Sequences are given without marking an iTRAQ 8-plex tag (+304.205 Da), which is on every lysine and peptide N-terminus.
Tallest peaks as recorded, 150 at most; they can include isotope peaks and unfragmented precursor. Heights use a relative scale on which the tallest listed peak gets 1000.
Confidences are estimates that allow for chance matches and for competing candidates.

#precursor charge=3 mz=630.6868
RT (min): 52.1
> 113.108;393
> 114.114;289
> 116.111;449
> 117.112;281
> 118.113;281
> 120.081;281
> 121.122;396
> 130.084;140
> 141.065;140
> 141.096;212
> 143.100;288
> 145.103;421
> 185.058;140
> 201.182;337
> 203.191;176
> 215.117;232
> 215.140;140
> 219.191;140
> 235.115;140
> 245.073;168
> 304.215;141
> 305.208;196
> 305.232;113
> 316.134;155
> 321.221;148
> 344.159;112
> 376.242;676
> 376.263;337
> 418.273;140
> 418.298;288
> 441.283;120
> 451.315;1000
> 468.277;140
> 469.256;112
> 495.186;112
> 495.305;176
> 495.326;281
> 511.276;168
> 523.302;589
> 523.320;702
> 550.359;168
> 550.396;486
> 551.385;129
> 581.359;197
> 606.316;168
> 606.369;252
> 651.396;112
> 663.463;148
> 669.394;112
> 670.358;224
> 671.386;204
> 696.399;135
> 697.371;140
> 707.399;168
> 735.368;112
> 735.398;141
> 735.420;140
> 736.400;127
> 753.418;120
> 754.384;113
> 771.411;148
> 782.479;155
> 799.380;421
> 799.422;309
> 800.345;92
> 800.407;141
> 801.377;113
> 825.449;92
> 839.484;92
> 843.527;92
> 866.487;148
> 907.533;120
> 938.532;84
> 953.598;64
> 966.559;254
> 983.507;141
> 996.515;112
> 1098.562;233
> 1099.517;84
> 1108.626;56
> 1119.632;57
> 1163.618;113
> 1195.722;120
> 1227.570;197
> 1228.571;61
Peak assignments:
mz,ion
113.108,reporter
114.114,reporter
116.111,reporter
117.112,reporter
118.113,reporter
121.122,reporter
305.208,whole tag
376.242,b1
451.315,y1
495.326,a2
523.320,b2
550.396,y2
663.463,y3
670.358,b3
735.398,b4-CH4SO
736.400,b4-CH4SO isotope
799.380,b4
907.533,y5
983.507,b6
1098.562,b7
1227.570,b8
1228.571,b8 isotope
Proposed peptide: AFM(+15.99)EIADELVK
Confidence: 0.99
Mods: oxidation on M3; Calculated monoisotopic mass: 1889.0430 Da; Bonds covered: 9 of 10; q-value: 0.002; Source protein: Iron-sulfur cluster carrier protein (TEU_01650, A0A097QRP0); Species: Thermococcus eurythermalis; Neutral mass: 1889.039 Da

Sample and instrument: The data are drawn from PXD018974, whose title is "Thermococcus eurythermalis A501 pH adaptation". The biological material was derived from Thermococcus eurythermalis. The proteome of the piezophilic hyperthermophilic archaeon Thermococcus eurythermalis A501 was profiled to study cross-stress adaptation. This dataset covers pH adaptation: cells grown at low pH (pH 4) or high pH (pH 9), compared with optimal conditions (85°C, pH 7, 2.3% NaCl), with four replicate cultures per condition quantified by 8-plex iTRAQ. Sample details: strain: A501; material: cells; medium: Thermococcales rich medium; time: mid-exponential phase; mixed conditions: pH 4, pH 7 (control), pH 9; genome: CP008887-CP008888. Digested with trypsin. Mass spectrometer: TripleTOF 5600.